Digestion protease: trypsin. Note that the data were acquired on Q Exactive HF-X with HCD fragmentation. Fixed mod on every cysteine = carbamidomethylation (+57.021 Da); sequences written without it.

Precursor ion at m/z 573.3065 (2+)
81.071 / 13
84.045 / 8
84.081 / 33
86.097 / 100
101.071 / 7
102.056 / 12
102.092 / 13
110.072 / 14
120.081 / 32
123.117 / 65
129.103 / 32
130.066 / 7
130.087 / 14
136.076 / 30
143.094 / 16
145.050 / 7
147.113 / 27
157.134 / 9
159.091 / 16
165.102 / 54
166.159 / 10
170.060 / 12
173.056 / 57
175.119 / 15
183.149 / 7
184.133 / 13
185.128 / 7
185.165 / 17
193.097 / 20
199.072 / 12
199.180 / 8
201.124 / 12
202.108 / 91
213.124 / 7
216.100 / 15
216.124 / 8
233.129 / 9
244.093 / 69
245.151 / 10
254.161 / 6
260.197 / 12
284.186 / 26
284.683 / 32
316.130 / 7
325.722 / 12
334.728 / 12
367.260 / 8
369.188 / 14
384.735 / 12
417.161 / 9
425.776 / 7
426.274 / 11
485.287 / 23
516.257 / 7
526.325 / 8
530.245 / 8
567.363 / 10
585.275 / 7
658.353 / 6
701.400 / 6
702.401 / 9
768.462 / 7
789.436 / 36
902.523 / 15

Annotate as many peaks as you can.
147.11 [y1] | 260.20 [y2] | 702.40 [y6] | 789.44 [y7] | 902.52 [y8] | 173.06 [b2] | 244.09 [b3] | 129.10 [y1-H2O] | 130.09 [y1-NH3] | 216.10 [a3] | 417.16 [int. SEEA] | 84.05 [imm. E-H2O] | 84.08 [imm. K-NH3] | 86.10 [imm. L/I] | 102.06 [imm. E]

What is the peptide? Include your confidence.
DGALSEEALLK 99%